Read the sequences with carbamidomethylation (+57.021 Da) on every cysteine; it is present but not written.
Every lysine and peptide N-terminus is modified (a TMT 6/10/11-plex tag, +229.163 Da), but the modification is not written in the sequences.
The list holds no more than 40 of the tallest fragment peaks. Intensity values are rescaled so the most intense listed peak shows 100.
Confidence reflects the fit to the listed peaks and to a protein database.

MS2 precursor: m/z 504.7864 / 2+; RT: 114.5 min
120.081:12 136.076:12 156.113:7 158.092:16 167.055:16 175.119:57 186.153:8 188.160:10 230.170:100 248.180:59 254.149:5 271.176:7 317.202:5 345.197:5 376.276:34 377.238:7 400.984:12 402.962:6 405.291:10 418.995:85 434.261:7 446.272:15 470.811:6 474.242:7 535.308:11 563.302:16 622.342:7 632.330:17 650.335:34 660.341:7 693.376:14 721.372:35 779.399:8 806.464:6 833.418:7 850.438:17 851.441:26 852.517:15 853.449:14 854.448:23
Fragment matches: 175.119: y1+; 446.272: y4+; 632.330: y6+; 377.238: b1+; 434.261: b2+; 563.302: b3+; 650.335: b4+; 721.372: b5+; 158.092: y1-NH3+; 271.176: y2-NH3+; 535.308: a3+; 622.342: a4+; 693.376: a5+; 120.081: F immonium; 230.170: whole tag
Peptide: FGESALR, 0.98
Chemical formula: C42[13C]4H74N11[15N]O13; Mass error: -2.0 ppm; Intensity explained: 46%; Protein: BLOC-2 complex member HPS5 (HPS5, Q9UPZ3); Position in protein: 859-865; Protein's organism: Homo sapiens; Observed mass: 1007.558 Da

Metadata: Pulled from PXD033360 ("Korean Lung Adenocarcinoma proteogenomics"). The biological source of the sample is Homo sapiens. Recorded for this sample: material: lung tissue; clinical group: never-smoker lung adenocarcinoma without EGFR or ALK alteration; extract: tryptic peptides, high-pH reversed-phase fraction, global proteome; fraction: 20. Enzyme: trypsin. Mass spectrometer: Q Exactive. Fragmentation method: HCD.